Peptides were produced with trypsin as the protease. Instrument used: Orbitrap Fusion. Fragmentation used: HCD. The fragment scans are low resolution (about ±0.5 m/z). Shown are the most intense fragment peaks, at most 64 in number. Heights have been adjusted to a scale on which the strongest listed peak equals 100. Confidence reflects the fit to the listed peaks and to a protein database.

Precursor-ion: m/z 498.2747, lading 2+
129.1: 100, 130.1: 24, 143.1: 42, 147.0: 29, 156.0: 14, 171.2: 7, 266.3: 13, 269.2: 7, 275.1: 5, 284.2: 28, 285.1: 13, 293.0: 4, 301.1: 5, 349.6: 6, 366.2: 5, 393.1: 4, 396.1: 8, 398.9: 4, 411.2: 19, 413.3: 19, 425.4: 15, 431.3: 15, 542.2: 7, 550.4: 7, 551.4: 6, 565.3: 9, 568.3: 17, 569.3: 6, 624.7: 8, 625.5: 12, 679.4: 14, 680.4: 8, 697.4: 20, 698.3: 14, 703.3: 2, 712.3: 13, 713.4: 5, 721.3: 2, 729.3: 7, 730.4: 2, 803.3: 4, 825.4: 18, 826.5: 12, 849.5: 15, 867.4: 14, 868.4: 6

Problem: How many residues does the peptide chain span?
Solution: It has 8 residues.

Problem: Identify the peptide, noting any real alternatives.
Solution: GLKEHFHK
Confidence: very strong

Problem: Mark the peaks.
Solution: 129.1 y1-H2O, 143.1 a2, 147.0 y1, 171.2 b2, 266.3 y2-H2O, 284.2 y2, 411.2 b4-NH3, 413.3 y3-H2O or y6(2+), 425.4 b7(2+), 431.3 y3, 550.4 y4-H2O, 565.3 b5, 568.3 y4, 569.3 y4 iso1, 679.4 y5-H2O, 697.4 y5, 712.3 b6, 713.4 b6 iso1, 825.4 y6, 826.5 y6 iso1, 849.5 b7